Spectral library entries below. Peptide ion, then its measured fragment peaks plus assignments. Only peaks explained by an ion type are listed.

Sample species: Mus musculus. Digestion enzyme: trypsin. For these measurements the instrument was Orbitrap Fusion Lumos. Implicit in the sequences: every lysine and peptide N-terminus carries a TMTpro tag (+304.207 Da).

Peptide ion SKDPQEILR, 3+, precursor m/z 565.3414
755.439 (100)(y6) 939.574 (44)(b3) 175.119 (18)(y1) 1293.726 (10)(b6) 355.161 (7)(int. PQE) 401.287 (7)(y3) 226.118 (4)(int. PQ) 468.245 (4)(int. PQEI)
271.177 (3)(y2-NH3) 738.416 (3)(y6-NH3) 158.092 (3)(y1-NH3) 581.327 (2)(int. PQEIL) 703.909 (2)(b7^2) 288.202 (2)(y2) 392.246 (2)(b1) 530.328 (1)(y4)
548.334 (1)(int. KD) 1265.731 (1)(a6) 112.087 (1)(immonium R-NH3) 870.466 (1)(y7)
Confidence in the match: very strong

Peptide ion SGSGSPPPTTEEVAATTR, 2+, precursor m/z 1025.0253
1369.695 (100)(y13) 680.352 (72)(b5) 1272.640 (45)(y12) 652.357 (28)(a5) 618.356 (21)(y6) 1175.590 (21)(y11) 662.342 (21)(b5-H2O) 747.398 (18)(y7)
593.321 (18)(b4) 392.246 (15)(b1) 1352.670 (12)(y13-NH3) 1513.749 (12)(y15) 175.118 (11)(y1) 1657.798 (11)(y17) 536.299 (11)(b3) 1456.722 (10)(y14)
519.288 (10)(y5) 305.214 (9)(intact tag) 1600.781 (7)(y16) 623.303 (7)(int. PPPTTE) 1255.618 (6)(y12-NH3) 977.490 (6)(y9) 448.251 (6)(y4) 1351.683 (6)(y13-H2O)
759.393 (5)(b6-H2O) 876.441 (5)(y8) 1078.537 (5)(y10) 508.302 (4)(a3) 377.213 (4)(y3) 364.251 (4)(a1) 777.405 (4)(b6) 655.291 (4)(int. PPTTEE)
276.166 (3)(y2) 1072.565 (3)(b9) 1431.689 (3)(b12) 259.139 (3)(y2-NH3) 575.311 (3)(b4-H2O) 494.258 (3)(int. PPPTT)
Confidence in the match: very strong

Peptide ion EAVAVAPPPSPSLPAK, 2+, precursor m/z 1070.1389
619.410 (100)(y3) 675.399 (99)(b4) 1294.769 (86)(y10) 774.468 (83)(b5) 845.505 (81)(b6) 1197.715 (75)(y9) 604.362 (61)(b3) 505.294 (44)(b2)
916.578 (39)(y6) 434.257 (29)(b1) 1100.663 (25)(y8) 451.319 (20)(y1) 576.367 (12)(a3) 732.493 (11)(y4) 1365.805 (11)(y11) 379.198 (11)(int. PPPS)
746.474 (9)(a5) 579.313 (7)(int. PPSPSL) 1003.610 (7)(y7) 305.214 (6)(intact tag) 477.299 (6)(a2) 647.404 (5)(a4) 282.144 (5)(int. PPS) 406.262 (4)(a1)
1276.759 (4)(y10-H2O) 674.398 (4)(y11-H2O^2) 563.283 (3)(int. PPPSPS) 942.555 (3)(b7) 195.112 (3)(int. PP) 817.509 (3)(a6) 819.526 (3)(y5) 522.358 (3)(y2)
1179.705 (3)(y9-H2O) 898.567 (2)(y6-H2O) 466.230 (2)(int. PPSPS) 1082.652 (2)(y8-H2O) 756.453 (2)(b5-H2O) 801.519 (2)(y5-H2O) 167.117 (2)(int. PP-CO) 185.092 (2)(int. PS)
827.494 (2)(b6-H2O)
Confidence in the match: very strong